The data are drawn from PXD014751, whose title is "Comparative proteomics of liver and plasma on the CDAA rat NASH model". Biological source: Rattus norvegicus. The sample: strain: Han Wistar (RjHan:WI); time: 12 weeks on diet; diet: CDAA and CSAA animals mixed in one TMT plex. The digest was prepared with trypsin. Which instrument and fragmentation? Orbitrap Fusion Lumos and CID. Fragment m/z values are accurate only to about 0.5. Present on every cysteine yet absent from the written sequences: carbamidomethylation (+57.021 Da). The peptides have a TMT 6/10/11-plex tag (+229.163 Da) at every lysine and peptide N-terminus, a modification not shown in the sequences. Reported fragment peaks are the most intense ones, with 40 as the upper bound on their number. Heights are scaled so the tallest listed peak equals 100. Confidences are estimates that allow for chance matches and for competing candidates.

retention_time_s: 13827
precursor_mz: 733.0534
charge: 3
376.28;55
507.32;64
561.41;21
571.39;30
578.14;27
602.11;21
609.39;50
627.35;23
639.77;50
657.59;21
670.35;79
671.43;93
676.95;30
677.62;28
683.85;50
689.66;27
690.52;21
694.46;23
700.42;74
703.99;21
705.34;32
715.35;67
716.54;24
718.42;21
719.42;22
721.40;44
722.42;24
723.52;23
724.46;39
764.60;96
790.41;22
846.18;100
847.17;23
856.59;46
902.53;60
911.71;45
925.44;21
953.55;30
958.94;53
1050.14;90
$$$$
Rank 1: NNLPTAISDWWYMK
Match probability: 0.99
Modifications: only the fixed ones; Precursor mass error: -2.7 ppm; Share of listed intensity explained: 47%; Bonds covered: 8 of 13; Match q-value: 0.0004; Taxon: Rattus norvegicus; Order not fixed by the main ion series: N1-L3, P4-T5, A6-I7, S8-D9
Peaks accounted for: y1 376.28, y2 507.32, b3 571.39, b9^2 578.14, y3 670.35, b10^2 671.43, y9^2 715.35, b11^2 764.60, b12^2 846.18, y4 856.59, b13-18^2 902.53, b13^2 911.71, b7 953.55